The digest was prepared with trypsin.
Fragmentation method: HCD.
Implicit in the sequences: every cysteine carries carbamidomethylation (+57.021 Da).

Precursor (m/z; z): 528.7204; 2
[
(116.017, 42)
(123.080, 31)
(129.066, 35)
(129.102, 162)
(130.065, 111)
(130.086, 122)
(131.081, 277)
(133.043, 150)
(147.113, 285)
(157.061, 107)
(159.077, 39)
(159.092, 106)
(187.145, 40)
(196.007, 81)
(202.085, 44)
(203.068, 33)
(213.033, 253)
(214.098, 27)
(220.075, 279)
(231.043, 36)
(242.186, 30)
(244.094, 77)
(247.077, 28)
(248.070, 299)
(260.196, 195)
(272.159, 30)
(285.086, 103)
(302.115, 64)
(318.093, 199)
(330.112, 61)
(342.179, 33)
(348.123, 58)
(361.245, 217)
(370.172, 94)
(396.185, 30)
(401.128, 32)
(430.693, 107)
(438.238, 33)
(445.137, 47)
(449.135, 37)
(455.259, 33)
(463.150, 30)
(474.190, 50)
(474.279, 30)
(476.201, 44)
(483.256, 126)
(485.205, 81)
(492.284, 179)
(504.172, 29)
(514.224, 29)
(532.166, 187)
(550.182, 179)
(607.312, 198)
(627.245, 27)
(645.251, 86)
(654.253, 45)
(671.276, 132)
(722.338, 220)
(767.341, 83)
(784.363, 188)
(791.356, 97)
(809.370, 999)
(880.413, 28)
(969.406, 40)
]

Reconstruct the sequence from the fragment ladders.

Precursor: m/z 528.7204; charge: 2+; neutral mass: 1055.426 Da.

The y series is read from the C-terminus and starts from water plus a proton (19.018):
y1 147.113: +128.095 = K
y2 260.196: +113.083 = L/I
y3 361.245: +101.049 = T
y4 492.284: +131.039 = M
y5 607.312: +115.028 = D
y6 722.338: +115.026 = D
y7 809.370: +87.032 = S
y8 969.406: +160.036 = C(+57.02)
From: last y ion; to: whole peptide (MH+); difference: 87.03 = S

The assignment is SCSDDMTLK, and calculation gives its mass as 1055.426 Da. The mass differences alone cannot distinguish L from I.

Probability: 99%
Peak labels:
809.370 y7
248.070 b2
147.113 y1
220.075 a2
722.338 y6
361.245 y3
318.093 int(SDD)
607.312 y5
260.196 y2
492.284 y4
129.102 y1-H2O
133.043 imm(C(cam))
130.086 y1-NH3
791.356 y7-H2O
485.205 y8++
330.112 int(DMT-H2O)
348.123 int(DMT)
476.201 y8-H2O++
969.406 y8
449.135 int(SDDM)
203.068 int(SD)
463.150 int(DDMT)
242.186 y2-H2O
396.185 y7-H2O++
474.279 y4-H2O
247.077 int(DM)